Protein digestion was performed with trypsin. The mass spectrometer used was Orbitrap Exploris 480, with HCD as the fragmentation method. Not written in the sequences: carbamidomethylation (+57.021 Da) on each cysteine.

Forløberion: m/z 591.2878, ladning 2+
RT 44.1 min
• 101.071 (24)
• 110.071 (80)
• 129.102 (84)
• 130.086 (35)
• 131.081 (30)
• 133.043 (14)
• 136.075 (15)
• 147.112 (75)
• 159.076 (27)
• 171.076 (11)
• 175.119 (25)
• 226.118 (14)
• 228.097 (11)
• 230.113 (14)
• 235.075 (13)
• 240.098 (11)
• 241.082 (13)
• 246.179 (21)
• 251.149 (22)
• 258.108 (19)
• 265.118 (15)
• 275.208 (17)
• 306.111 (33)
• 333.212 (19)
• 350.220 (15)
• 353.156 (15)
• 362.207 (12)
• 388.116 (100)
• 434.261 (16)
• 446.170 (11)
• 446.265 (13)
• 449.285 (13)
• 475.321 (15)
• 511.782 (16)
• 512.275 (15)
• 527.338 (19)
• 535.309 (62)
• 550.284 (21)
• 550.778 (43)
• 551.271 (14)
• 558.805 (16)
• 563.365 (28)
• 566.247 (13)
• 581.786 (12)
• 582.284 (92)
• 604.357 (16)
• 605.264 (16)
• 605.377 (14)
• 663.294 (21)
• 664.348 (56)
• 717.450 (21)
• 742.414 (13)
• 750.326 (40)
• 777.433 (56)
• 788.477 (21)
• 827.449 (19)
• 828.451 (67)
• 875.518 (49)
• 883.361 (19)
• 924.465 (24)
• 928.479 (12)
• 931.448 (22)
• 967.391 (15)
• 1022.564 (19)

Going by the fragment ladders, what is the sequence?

Neutral precursor mass: 1180.561 Da, from m/z 591.2878 at charge 2+.

Series: y; read from: C-terminus; start: water plus a proton (19.018):
y1 147.112: +128.094 = K
y2 246.179: +99.067 = V
y3 333.212: +87.033 = S
y4 434.261: +101.049 = T
y5 535.309: +101.048 = T
y6 664.348: +129.039 = E
y7 777.433: +113.085 = L/I
y8 924.465: +147.032 = M(+15.99)
From the last y ion to the intact peptide (MH+): 257.10 = maybe A + W, or C(+57.02) + P, or E + Q; order not shown

The steps fix {257.10}M(+15.99)LETTSVK, where a mass stands for residues that they leave open. Leu and Ile weigh the same, so both are written L.

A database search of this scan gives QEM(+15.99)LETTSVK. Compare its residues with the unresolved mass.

257.10 Da is QE, whose residues add up to 257.101.
Calculated mass 1180.565 Da; observed 1180.561 Da.

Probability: 99%
Annotated peaks: 147.11 y1, 246.18 y2, 333.21 y3, 434.26 y4, 535.31 y5, 664.35 y6, 777.43 y7, 924.47 y8, 258.11 b2, 129.10 y1-H2O, 130.09 y1-NH3, 240.10 b2-H2O, 241.08 b2-NH3, 388.12 b3-NH3, 101.07 a1, 230.11 a2, 582.28 precursor-H2O^2+
Probable second peptide in the scan: IVHVVGTTGCSADDNTK (3+), giving 350.22 b3, 449.29 b4, 605.38 b6, 663.29 y6, 750.33 y7